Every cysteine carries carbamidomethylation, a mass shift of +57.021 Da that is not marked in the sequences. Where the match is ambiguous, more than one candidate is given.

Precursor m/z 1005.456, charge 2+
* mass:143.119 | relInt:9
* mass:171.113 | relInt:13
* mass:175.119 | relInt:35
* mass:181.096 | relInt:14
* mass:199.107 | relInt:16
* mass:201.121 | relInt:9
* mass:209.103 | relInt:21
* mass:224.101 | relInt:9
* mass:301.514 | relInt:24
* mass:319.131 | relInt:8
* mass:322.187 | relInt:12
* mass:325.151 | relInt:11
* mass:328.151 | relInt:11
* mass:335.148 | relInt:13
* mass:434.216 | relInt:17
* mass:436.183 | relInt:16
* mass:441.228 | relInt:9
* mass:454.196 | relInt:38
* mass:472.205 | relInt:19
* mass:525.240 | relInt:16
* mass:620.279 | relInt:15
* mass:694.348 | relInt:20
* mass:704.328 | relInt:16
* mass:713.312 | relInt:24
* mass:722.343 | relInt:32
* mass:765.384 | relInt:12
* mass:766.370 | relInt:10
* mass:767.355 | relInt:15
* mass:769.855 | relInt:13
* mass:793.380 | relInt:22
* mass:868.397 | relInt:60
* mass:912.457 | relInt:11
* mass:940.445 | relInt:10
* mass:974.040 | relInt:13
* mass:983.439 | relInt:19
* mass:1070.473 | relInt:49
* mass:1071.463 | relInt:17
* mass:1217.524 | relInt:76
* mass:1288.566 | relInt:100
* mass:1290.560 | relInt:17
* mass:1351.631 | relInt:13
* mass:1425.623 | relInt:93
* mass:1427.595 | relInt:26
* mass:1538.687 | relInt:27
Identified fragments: y1 +R 175.119 | y2 +C 335.148 | y3 +V 434.216 | y5 +GE 620.279 | y6 +F 767.355 | y7 +T 868.397 | y8 +D 983.439 | y9 +S 1070.473 | y10 +F 1217.524 | y11 +A 1288.566 | y12 +H 1425.623 | y12^2+ 713.312 | y13 +L 1538.687 | y13^2+ 769.855 | b5 472.205 | b7 +LH 722.343 | b8 +A 793.380 | b9 +F 940.445 | b3-18 224.101 | b4-18 325.151 | b5-18 454.196 | b7-18 704.328 | a7 694.348 | a8 765.384 | a9 912.457 | PT-28 internal 171.113 | PT-18 internal 181.096 | PT internal 199.107 | HA internal 209.103 | LHA internal 322.187 | PTE internal 328.151
First choice: SGPTELHAFSDTFGEVCR, firm
PTMs: only the fixed ones
Formula: C86H128N24O30S
Calculated monoisotopic mass: 2008.8949 Da
Explained intensity: 82%
Backbone bonds with an ion: 12 of 17
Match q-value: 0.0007
Peptide ends: one end was not made by the enzyme
Stretches of unproven order: S1-E5, G14-E15

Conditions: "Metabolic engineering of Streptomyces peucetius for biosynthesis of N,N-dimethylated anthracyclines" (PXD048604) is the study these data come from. Origin (species): Streptomyces peucetius subsp. caesius. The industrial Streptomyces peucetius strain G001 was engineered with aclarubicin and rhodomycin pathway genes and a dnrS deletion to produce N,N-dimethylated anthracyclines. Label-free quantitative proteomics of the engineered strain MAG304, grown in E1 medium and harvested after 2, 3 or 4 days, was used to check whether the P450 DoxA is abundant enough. The proteins had been digested by trypsin. Instrument: Q Exactive HF, HCD.